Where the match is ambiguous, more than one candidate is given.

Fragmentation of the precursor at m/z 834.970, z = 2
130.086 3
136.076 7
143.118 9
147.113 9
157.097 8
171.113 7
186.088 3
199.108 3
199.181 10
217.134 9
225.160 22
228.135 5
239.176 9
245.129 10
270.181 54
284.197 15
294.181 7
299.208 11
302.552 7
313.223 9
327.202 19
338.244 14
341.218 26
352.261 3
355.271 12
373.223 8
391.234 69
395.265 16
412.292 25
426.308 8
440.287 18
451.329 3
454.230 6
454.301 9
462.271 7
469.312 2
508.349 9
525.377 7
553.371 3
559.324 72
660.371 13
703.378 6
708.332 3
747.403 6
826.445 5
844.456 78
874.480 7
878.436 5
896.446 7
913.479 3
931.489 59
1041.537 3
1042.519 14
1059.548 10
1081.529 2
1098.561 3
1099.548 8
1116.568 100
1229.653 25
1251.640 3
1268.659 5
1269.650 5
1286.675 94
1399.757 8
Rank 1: VGLIGLGQSPSTPAPFK
Confidence: confident, 99%
PTMs: none | Molecular formula: C77H125N19O22 | Calculated mass: 1667.9247 Da | Bonds covered: 15 of 16 | Order not shown by the fragments: V1-G2
Fragment matches:
m/z 130.09: y1-NH3
m/z 143.12: int. GL-CO
m/z 147.11: y1
m/z 157.10: b2
m/z 171.11: int. GL
m/z 186.09: int. GQ
m/z 199.11: int. TP
m/z 217.13: int. PF-CO
m/z 228.14: int. GLG
m/z 245.13: int. PF
m/z 270.18: b3
m/z 284.20: int. GLI
m/z 294.18: y2
m/z 341.22: int. GLIG
m/z 373.22: y3-H2O
m/z 391.23: y3
m/z 412.29: a5
m/z 440.29: b5
m/z 454.23: int. PSTPA
m/z 462.27: y4
m/z 525.38: a6
m/z 553.37: b6
m/z 559.32: y5
m/z 660.37: y6
m/z 747.40: y7
m/z 844.46: y8
m/z 913.48: y9-H2O
m/z 931.49: y9
m/z 1041.54: y10-H2O
m/z 1042.52: y10-NH3
m/z 1059.55: y10
m/z 1098.56: y11-H2O
m/z 1099.55: y11-NH3
m/z 1116.57: y11
m/z 1229.65: y12
m/z 1268.66: y13-H2O
m/z 1269.65: y13-NH3
m/z 1286.68: y13
m/z 1399.76: y14

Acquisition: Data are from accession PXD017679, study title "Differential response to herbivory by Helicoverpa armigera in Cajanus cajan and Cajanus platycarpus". In terms of species, the sample is from Cajanus cajan. Leaf proteomes of pod borer susceptible Cajanus cajan and resistant wild relative Cajanus platycarpus are compared after Helicoverpa armigera herbivory. The design likely includes control and herbivore-fed leaves at time points such as 96 h. Experimental condition: material: leaf. The digesting enzyme was trypsin. Which instrument? Q Exactive HF.